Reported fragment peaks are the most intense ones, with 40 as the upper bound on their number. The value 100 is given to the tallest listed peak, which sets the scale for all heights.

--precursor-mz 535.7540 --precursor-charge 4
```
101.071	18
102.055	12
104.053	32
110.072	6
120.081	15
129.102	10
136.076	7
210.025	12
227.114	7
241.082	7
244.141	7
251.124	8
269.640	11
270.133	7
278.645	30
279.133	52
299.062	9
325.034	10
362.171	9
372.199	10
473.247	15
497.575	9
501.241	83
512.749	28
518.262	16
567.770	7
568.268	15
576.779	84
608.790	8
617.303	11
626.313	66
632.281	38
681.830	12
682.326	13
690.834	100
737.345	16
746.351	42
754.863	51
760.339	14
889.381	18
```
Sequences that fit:
  SRQEMQEVQSSRSGRGGNF (good)
Modified residues: none | Elemental formula: C84H138N32O32S | Error: -0.3 ppm | Explained intensity: 76% | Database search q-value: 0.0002 | Protein's organism: Homo sapiens
Fragment annotation:
```
101.071	18 <Q immonium>
102.055	12 <E immonium>
104.053	32 <M immonium>
110.072	6 <unassigned>
120.081	15 <F immonium>
129.102	10 <unassigned>
136.076	7 <unassigned>
210.025	12 <unassigned>
227.114	7 <b_2-NH3>
241.082	7 <unassigned>
244.141	7 <b_2>
251.124	8 <b_4(2+)>
269.640	11 <unassigned>
270.133	7 <unassigned>
278.645	30 <unassigned>
279.133	52 <unassigned>
299.062	9 <unassigned>
325.034	10 <unassigned>
362.171	9 <unassigned>
372.199	10 <b_3>
473.247	15 <a_4>
497.575	9 <unassigned>
501.241	83 <b_4>
512.749	28 <y_10(2+)>
518.262	16 <unassigned>
567.770	7 <y_11-H2O(2+)>
568.268	15 <y_11-NH3(2+)>
576.779	84 <y_11(2+)>
608.790	8 <unassigned>
617.303	11 <y_12-H2O(2+)>
626.313	66 <y_12(2+)>
632.281	38 <b_5>
681.830	12 <y_13-H2O(2+)>
682.326	13 <y_13-NH3(2+)>
690.834	100 <y_13(2+)>
737.345	16 <unassigned>
746.351	42 <y_14-NH3(2+)>
754.863	51 <y_14(2+)>
760.339	14 <b_6>
889.381	18 <b_7>
```

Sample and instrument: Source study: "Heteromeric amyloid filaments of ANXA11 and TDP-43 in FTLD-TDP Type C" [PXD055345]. Biological source: Homo sapiens. Sample conditions: material: prefrontal cortex, sarkosyl-insoluble filament extract; clinical group: FTLD-TDP type C; extract: sarkosyl-insoluble, chymotrypsin digest; fraction: 1. Proteolysis was carried out with chymotrypsin. MS instrument: Q Exactive Plus | fragmentation: HCD.